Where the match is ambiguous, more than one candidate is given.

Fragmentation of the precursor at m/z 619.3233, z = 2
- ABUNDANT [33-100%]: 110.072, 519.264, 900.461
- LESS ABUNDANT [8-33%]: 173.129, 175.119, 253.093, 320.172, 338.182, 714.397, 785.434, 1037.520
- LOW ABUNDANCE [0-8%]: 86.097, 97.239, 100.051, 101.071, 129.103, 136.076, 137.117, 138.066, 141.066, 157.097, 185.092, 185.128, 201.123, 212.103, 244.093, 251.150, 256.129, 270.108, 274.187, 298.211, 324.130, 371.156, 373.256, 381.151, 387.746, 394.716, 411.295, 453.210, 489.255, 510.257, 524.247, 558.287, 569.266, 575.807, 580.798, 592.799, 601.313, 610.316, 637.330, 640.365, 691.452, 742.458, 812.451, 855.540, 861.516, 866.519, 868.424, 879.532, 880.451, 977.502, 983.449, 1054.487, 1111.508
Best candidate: SIHDAIC(+125.05)VVR
Probability: 50%
Could also be: SLHDALC(+125.05)VVR (50%)
The sequence fits with Ile and with Leu.
Precursor neutral mass: 1236.632 Da
Annotation (first sequence): imm. L/I (86.097); imm. H (110.072); a2 (173.129); y1 (175.119); AI internal (185.128); b2 (201.123); IH internal (251.150); HD internal (253.093); y2 (274.187); b3-H2O (320.172); HDA internal (324.130); b3 (338.182); y3 (373.256); b4 (453.210); y8-H2O(2+) (510.257); y8(2+) (519.264); b5 (524.247); y9(2+) (575.807); y4 (601.313); prec-H2O(2+) (610.316); b6 (637.330); y5 (714.397); y6 (785.434); y7 (900.461); y8 (1037.520)

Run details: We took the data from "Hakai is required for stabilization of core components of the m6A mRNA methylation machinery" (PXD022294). The sample is from Drosophila melanogaster. Digested with trypsin. Mass spectrometer Q Exactive Plus, fragmentation HCD.